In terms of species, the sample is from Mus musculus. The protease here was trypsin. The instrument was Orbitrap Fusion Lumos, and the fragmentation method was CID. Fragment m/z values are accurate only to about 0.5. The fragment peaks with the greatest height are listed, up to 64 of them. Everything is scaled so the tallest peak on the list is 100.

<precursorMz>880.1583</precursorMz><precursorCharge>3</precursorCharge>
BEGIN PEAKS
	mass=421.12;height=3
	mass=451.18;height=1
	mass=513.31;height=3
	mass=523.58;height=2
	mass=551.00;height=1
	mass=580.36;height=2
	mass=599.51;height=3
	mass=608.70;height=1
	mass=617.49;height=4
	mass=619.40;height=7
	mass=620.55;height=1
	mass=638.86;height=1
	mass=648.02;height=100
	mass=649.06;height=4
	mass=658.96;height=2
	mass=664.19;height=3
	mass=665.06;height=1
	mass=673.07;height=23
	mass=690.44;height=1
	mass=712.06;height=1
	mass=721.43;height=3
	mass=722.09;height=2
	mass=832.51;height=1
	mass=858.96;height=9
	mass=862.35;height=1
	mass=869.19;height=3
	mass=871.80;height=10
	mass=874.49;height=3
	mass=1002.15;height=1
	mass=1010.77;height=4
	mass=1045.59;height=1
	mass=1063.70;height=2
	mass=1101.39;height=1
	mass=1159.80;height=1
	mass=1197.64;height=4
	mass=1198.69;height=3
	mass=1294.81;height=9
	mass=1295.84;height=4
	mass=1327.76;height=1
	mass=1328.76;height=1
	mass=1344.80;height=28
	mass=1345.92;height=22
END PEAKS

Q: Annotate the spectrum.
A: 513.31 = b2+ | 580.36 = b9++ | 599.51 = y9++ | 619.40 = y3+ | 620.55 = y3+ iso1 | 648.02 = y10++ | 673.07 = b11++ | 721.43 = b12++ | 1010.77 = b18++ | 1045.59 = b8+ | 1063.70 = y19++ | 1197.64 = y9+ | 1294.81 = y10+ | 1295.84 = y10+ iso1 | 1344.80 = b11+ | 1345.92 = b11+ iso1

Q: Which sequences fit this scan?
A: {"(tmtpro)-HAPPPAAVNGQPPPEPSAPAK(tmtpro)": 0.99}

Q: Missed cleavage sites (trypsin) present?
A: Missed sites: 0.

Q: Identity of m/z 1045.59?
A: The signal at m/z 1045.59 corresponds to b8+, namely the first 8 residues (HAPPPAAV), charge 1+.